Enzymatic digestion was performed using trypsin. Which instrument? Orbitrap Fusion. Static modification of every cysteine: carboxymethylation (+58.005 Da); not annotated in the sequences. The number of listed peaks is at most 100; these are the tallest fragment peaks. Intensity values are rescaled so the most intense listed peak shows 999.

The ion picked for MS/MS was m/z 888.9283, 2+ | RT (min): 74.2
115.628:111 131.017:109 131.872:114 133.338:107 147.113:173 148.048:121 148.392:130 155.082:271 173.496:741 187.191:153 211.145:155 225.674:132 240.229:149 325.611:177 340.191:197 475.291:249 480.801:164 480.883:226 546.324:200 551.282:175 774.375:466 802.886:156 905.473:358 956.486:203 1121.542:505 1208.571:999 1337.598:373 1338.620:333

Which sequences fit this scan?
TAGPLESSETEEASQLK - 99%

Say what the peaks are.
147.113 is y1, 475.291 is y4, 546.324 is y5, 905.473 is y8, 1121.542 is y10, 1208.571 is y11, 1337.598 is y12, 774.375 is y14++, 802.886 is y15++, 155.082 is b2-H2O, 551.282 is b6-H2O, 211.145 is internal PL

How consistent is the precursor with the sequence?
By calculation the m/z is 888.9285, which means an error of -0.3 ppm.

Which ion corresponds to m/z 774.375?
The peak at m/z 774.375 is assigned to y14++, which represents the last 14 residues (PLESSETEEASQLK), charge 2+.